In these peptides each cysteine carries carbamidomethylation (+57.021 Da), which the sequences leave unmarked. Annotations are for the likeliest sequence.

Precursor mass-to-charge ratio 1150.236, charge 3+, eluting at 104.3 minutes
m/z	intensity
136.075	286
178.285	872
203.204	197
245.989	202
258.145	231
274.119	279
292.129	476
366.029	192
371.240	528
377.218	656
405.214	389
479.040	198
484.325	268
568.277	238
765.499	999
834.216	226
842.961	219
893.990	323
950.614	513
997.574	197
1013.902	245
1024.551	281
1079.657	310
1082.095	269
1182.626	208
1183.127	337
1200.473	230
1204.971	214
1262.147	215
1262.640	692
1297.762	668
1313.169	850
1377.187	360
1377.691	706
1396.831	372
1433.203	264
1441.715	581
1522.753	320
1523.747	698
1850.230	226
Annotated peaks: 371.240: y3, 484.325: y4, 765.499: y7, 950.614: y9, 1079.657: y10, 1297.762: y12, 1396.831: y13, 842.961: y15++, 1024.551: y18++, 1262.147: y22++, 1377.187: y24++, 1522.753: y26++, 292.129: b3, 405.214: b4, 568.277: b5, 274.119: b3-H2O, 377.218: a4, 258.145: int(SGL), 136.075: Y immonium, 1377.691: y24++ M+1
Possible identities:
- FSGLYQETCSDLYVTCQVFAEGKPLALPVR [0.90]
Modifications: only the fixed ones | Theoretical neutral mass: 3447.6843 Da | Intensity explained: 54% | Cleavages seen: 14 of 29 | Organism: Homo sapiens | Precursor neutral mass: 3447.686 Da | Order taken from the database: F1-G3, E7-T8, C9-L12, Y13-T15, C16-Q17, F19-A20, G22-K23, P24-A26, P28-R30

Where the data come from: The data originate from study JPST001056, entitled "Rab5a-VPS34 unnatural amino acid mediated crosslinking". Sample organism: Homo sapiens. Recorded for this sample: material: SDS-PAGE gel band of crosslinked product (~126 kDa); treatment: crosslinking with Rab5a(Q79L)-GTP carrying BrCO6K at position 84; crosslinking partner: VPS34 complex II. The proteins had been digested by trypsin. The measurements were made on Orbitrap Fusion Lumos.